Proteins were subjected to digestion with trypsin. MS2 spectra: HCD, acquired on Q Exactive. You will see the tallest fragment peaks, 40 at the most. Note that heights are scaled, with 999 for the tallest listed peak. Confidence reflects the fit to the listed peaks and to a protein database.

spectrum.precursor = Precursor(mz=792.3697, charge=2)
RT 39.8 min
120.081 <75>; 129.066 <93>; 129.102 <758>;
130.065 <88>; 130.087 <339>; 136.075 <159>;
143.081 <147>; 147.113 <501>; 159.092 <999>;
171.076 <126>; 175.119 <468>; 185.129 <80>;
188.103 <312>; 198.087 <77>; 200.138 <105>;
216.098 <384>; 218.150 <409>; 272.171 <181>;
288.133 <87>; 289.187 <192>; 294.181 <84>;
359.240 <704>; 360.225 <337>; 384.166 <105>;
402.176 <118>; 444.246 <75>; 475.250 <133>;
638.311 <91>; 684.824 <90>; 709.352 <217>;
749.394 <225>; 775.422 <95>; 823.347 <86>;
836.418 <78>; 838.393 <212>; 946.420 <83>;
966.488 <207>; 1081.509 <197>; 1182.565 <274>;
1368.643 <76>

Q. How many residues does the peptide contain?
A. 14 residues.

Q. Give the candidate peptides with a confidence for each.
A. NTWTDKQ(deam)AYDAAAK
P(correct): 99%

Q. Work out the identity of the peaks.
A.
* 159.092 = imm. W
* 129.102 = y1-H2O
* 147.113 = y1
* 218.150 = y2
* 216.098 = b2
* 130.087 = y1-NH3
* 360.225 = y4
* 188.103 = a2
* 1182.565 = y11
* 709.352 = y7
* 838.393 = y8
* 966.488 = y9
* 1081.509 = y10
* 289.187 = y3
* 136.075 = imm. Y
* 143.081 = internal-AA
* 475.250 = y5
* 402.176 = b3
* 200.138 = y2-H2O
* 384.166 = b3-H2O
* 638.311 = y6
* 684.824 = y12 2+
* 288.133 = internal-TW
* 946.420 = b8
* 198.087 = b2-H2O
* 1368.643 = y12

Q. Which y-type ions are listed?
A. y1, y2, y3, y4, y5, y6, y7, y8, y9, y10, y11 and y12.